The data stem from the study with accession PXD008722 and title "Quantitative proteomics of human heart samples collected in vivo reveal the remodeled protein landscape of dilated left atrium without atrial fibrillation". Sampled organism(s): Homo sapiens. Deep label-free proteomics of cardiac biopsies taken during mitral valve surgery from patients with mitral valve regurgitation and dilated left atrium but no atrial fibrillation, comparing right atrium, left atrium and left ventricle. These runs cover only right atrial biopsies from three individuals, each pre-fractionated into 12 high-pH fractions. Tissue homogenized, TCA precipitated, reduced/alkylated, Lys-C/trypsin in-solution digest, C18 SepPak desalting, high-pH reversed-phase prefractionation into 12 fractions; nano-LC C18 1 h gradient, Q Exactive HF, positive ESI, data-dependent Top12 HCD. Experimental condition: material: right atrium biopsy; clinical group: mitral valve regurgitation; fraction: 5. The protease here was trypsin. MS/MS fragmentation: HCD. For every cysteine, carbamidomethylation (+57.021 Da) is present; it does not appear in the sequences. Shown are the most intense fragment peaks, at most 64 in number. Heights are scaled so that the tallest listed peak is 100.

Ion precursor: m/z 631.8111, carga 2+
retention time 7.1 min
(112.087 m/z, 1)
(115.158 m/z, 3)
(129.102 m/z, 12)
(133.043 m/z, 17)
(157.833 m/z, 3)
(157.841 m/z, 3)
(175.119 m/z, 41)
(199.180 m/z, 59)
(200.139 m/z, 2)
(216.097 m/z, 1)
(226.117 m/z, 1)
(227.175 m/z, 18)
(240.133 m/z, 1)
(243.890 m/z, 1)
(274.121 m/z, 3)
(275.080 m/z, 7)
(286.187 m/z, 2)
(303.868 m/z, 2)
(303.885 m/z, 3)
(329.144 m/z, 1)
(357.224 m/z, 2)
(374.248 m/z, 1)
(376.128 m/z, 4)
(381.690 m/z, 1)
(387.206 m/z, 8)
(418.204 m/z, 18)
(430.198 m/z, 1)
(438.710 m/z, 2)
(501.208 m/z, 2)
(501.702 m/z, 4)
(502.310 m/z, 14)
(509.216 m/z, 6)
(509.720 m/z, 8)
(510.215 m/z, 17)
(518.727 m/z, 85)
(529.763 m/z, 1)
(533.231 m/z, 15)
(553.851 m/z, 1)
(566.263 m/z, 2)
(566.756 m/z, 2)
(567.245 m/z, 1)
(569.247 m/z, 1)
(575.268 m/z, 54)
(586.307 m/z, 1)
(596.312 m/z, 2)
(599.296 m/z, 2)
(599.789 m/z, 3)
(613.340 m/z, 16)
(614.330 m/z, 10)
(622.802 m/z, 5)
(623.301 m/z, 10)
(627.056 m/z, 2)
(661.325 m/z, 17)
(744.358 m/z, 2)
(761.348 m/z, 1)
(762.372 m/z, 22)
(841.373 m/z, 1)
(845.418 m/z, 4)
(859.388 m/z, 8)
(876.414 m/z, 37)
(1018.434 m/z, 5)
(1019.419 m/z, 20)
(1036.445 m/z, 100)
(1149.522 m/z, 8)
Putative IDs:
#1 IICNTKDNER (confident, 99%)
Modified residues: only the fixed ones | Formula: C50H87N17O19S | Mass error: -0.7 ppm | Matched intensity: 85% | Bonds covered: 8 of 9 | Protein's organism: Homo sapiens | Precursor neutral mass: 1261.608 Da | Order taken from the database: N8-E9
What each peak is:
  112.087 R-NH3 immonium
  133.043 C(cam) immonium
  175.119 y1
  199.180 a2
  216.097 internal-NT
  227.175 b2
  274.121 internal-IC
  275.080 internal-CN
  376.128 internal-CNT
  381.690 y6++
  387.206 b3
  418.204 y3
  430.198 y7-NH3++
  438.710 y7++
  509.720 y8-H2O++
  510.215 y8-NH3++
  518.727 y8++
  533.231 y4
  566.263 y9-H2O++
  566.756 y9-NH3++
  575.268 y9++
  622.802 precursor-H2O++
  623.301 precursor-NH3++
  661.325 y5
  744.358 y6-H2O
  762.372 y6
  845.418 b7
  859.388 y7-NH3
  876.414 y7
  1018.434 y8-H2O
  1019.419 y8-NH3
  1036.445 y8
  1149.522 y9